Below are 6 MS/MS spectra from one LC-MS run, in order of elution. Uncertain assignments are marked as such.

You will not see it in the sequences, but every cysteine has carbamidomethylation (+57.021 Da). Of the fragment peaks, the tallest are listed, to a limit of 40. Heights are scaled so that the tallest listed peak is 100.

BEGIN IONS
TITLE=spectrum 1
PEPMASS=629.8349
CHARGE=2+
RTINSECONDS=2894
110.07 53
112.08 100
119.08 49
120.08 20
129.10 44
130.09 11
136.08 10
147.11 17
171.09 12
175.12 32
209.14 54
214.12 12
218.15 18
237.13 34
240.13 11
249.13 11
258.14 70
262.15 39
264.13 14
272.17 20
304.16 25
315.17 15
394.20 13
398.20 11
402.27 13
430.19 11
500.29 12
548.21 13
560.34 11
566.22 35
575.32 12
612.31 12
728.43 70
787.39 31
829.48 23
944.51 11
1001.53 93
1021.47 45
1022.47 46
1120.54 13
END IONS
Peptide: TK[Formyl]GDTPASAALAK, medium, 65%; else [Formyl]-TKGDTPASAALAK, very low, 20%; else T[Formyl]KGDTPASAALAK, very low, 5%
Observed mass: 1257.655 Da
Labelled peaks, taking the likeliest candidate: 1001.53 y11, 258.14 b2, 728.43 y8, 129.10 y1-H2O, 829.48 y9, 218.15 y2, 147.11 y1, 315.17 b3, 402.27 y4, 130.09 y1-NH3, 430.19 b4, 240.13 b2-H2O, 560.34 y6, 944.51 y10

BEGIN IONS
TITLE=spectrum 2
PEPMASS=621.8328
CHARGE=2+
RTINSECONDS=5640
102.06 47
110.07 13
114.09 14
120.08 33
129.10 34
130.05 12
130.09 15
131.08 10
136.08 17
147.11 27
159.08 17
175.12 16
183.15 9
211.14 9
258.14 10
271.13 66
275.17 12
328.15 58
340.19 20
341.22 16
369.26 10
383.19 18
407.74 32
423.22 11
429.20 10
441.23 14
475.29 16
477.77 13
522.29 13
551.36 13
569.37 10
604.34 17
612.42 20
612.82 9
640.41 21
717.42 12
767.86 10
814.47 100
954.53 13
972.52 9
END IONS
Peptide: [Formyl]-IEGTPLETVQK, fairly high, 85%; else another sequence or form, very low, 15%
Modified residues: formylation on the N-terminus
Observed mass: 1241.651 Da
Labelled peaks: 814.47 y7, 271.13 b2, 328.15 b3, 102.06 E immonium, 129.10 y1-H2O, 407.74 y7(2+), 147.11 y1, 340.19 int. PLE, 159.08 int. GT, 475.29 y4, 130.09 y1-NH3, 441.23 int. TPLE, 114.09 a1, 477.77 y9-H2O(2+), 954.53 y9-H2O, 717.42 y6, 275.17 y2, 258.14 y2-NH3, 131.08 int. GT-CO, 429.20 b4, 183.15 int. PL-CO, 211.14 int. PL, 612.82 precursor-H2O(2+)

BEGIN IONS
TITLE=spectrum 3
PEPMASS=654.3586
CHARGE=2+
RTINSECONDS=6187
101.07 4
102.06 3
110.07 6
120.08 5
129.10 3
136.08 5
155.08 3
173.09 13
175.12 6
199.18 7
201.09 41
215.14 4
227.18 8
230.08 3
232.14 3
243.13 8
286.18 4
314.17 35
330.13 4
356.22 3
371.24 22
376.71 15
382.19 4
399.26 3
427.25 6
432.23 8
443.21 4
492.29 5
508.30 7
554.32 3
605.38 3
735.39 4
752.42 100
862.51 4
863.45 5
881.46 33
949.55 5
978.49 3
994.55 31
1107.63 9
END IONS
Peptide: AEILEPFHPVR, high, 99%
Modified residues: none
Observed mass: 1306.703 Da
Labelled peaks: 752.42 y6, 201.09 b2, 314.17 b3, 881.46 y7, 994.55 y8, 371.24 y3, 376.71 y6(2+), 173.09 a2, 1107.63 y9, 227.18 int. IL, 243.13 int. EI, 432.23 y7-H2O(2+), 508.30 y4, 199.18 int. IL-CO, 175.12 y1, 110.07 H immonium, 427.25 b4, 863.45 y7-H2O, 120.08 F immonium, 382.19 int. PFH, 215.14 int. EI-CO, 286.18 a3, 735.39 y6-NH3, 356.22 int. EIL, 102.06 E immonium, 554.32 y9(2+), 399.26 a4

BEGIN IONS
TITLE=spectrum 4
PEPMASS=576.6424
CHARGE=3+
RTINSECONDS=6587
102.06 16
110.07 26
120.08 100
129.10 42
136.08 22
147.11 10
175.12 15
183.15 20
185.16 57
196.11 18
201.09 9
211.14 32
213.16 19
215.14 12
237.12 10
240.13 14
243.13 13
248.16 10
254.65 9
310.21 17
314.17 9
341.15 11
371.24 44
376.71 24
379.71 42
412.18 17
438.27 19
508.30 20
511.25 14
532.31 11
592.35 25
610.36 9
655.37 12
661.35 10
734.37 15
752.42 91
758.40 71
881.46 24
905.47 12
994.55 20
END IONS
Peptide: KT[Formyl]YAEILEPFHPVR, fairly high, 85%; else another sequence or form, very low, 15%
Modified residues: formylation on T2
Observed mass: 1726.905 Da
Labelled peaks: 120.08 F immonium, 752.42 y6, 371.24 y3, 110.07 H immonium, 881.46 y7, 376.71 y6(2+), 136.08 Y immonium, 994.55 y8, 508.30 y4, 102.06 E immonium, 175.12 y1, 734.37 b6, 240.13 b2-H2O, 243.13 int. EI, 215.14 int. EI-CO, 655.37 y5, 201.09 int. AE, 314.17 int. AEI, 254.65 y4(2+)

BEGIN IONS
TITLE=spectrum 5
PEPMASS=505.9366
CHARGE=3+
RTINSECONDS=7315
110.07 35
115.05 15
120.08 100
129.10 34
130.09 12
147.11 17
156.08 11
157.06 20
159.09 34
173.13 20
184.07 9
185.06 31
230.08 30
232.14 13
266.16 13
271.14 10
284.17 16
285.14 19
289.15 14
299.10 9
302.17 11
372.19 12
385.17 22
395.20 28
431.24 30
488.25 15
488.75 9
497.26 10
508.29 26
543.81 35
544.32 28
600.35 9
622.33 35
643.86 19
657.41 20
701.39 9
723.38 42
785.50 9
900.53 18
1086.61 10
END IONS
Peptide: NN[Deamidated]SLWDKLIFHK, fairly high, 95%; else N[Deamidated]NSLWDKLIFHK, very low, 5%
Modified residues: deamidation on N2
Observed mass: 1514.788 Da
Labelled peaks, taking the likeliest candidate: 120.08 F immonium, 543.81 y8(2+), 110.07 H immonium, 159.09 W immonium, 129.10 y1-H2O, 431.24 y3, 230.08 b2, 544.32 y4, 657.41 y5, 643.86 y10(2+), 285.14 int. FH, 900.53 y7, 147.11 y1, 284.17 y2, 266.16 y2-H2O, 130.09 y1-NH3, 1086.61 y8, 701.39 y11(2+), 785.50 y6, 299.10 b3-H2O, 600.35 y9(2+)

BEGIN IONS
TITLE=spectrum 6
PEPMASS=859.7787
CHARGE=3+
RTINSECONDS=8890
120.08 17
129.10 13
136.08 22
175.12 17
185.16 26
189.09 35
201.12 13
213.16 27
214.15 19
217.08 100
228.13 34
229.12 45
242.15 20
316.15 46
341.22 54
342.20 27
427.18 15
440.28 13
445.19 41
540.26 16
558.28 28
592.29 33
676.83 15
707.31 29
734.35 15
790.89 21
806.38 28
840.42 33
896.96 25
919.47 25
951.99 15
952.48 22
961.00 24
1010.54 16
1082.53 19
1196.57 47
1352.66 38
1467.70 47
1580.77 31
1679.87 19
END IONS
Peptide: unidentified
Observed mass: 2576.314 Da

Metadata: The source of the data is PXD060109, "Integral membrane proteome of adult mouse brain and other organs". The sample under study is from Mus musculus. Cleavage enzyme: trypsin.